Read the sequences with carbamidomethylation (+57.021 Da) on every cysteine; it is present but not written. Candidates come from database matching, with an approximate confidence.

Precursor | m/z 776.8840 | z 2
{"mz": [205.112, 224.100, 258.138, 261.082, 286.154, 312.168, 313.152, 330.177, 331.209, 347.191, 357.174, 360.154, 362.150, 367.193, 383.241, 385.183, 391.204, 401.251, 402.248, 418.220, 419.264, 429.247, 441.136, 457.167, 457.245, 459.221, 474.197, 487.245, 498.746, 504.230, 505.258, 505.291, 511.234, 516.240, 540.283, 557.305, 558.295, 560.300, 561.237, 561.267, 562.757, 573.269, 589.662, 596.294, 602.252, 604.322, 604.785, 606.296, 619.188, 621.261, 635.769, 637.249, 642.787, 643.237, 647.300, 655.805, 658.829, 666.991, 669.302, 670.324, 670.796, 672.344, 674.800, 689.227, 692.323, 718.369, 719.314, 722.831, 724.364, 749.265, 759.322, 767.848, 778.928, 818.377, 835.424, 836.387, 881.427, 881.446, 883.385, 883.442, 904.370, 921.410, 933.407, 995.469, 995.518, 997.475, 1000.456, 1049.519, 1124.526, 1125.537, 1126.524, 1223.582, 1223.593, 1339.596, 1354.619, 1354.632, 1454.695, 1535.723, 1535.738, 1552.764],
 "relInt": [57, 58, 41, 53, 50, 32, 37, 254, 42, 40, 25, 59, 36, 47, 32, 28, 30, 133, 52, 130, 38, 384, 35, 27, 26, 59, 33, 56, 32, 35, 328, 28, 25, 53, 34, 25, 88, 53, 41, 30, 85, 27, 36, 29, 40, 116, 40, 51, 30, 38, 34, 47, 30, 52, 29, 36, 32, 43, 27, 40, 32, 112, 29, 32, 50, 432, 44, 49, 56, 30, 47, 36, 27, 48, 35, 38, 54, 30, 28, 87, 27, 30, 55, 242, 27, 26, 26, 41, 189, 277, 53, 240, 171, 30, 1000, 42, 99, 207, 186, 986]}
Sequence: VVMVENYNVSAAEK
Conf.: 0.99
Modified residues: none; Precursor error: -4.4 ppm; Share of listed intensity explained: 46%; Cleavages seen: 10 of 13; Order not fixed by the main ion series: A12-K14
Peaks accounted for: b3-H2O at 312.17; b3 at 330.18; y3 at 347.19; internal MVE at 360.15; y4 at 418.22; b4 at 429.25; internal VMVE at 459.22; internal MVEN at 474.20; y5-H2O at 487.25; y5 at 505.26; b5-H2O at 540.28; b5 at 558.30; y10++ at 562.76; y6 at 604.32; y12-NH3++ at 669.30; b6 at 672.34; y7 at 718.37; b7-NH3 at 818.38; y8 at 881.43; y9 at 995.47; y10 at 1124.53; y11 at 1223.59; y12 at 1354.63; prec at 1552.76

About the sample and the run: Protease: trypsin.